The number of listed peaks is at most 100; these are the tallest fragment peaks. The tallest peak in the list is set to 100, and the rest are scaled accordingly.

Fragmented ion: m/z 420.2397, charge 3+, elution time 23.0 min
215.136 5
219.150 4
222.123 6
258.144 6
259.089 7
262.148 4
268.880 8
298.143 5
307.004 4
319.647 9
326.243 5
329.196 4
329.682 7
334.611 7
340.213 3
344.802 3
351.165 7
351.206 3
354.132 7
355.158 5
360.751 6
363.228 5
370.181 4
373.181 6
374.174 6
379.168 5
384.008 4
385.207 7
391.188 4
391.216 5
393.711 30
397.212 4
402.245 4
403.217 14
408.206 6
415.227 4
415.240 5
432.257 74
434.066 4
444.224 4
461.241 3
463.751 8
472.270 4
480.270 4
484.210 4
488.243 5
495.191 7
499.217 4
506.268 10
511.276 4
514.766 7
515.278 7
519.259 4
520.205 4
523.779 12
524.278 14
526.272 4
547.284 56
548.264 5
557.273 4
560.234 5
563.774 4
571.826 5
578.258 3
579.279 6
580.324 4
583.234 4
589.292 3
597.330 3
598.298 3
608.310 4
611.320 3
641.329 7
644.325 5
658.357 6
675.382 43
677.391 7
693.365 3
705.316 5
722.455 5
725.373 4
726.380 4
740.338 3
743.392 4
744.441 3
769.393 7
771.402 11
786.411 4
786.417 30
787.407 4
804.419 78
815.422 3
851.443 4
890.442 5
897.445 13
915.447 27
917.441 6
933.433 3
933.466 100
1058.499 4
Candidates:
#1 VLLEEKDGLSR | 99%
Modifications: none | Formula: C54H95N15O19 | Monoisotopic mass: 1257.6929 Da | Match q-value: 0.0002 | Observed mass: 1257.697 Da | Residues whose order the peaks leave open: G8-L9, S10-R11
Identified fragments:
internal EK: 258.144
y2: 262.148
b3: 326.243
y6-NH3^2+: 329.682
y7-H2O^2+: 393.711
y4-NH3: 415.227
y4: 432.257
y9-H2O^2+: 514.766
y9^2+: 523.779
y9^2+ iso1: 524.278
y5: 547.284
y10^2+: 580.324
y6-NH3: 658.357
y6: 675.382
y7-H2O: 786.411
y7-NH3: 787.407
y7: 804.419
y8-H2O: 915.447
y8: 933.466

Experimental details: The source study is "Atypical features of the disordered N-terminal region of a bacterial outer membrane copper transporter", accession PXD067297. Material from Caulobacter vibrioides NA1000 was analysed. Protein digestion was performed with trypsin. Spectra were acquired on timsTOF Pro.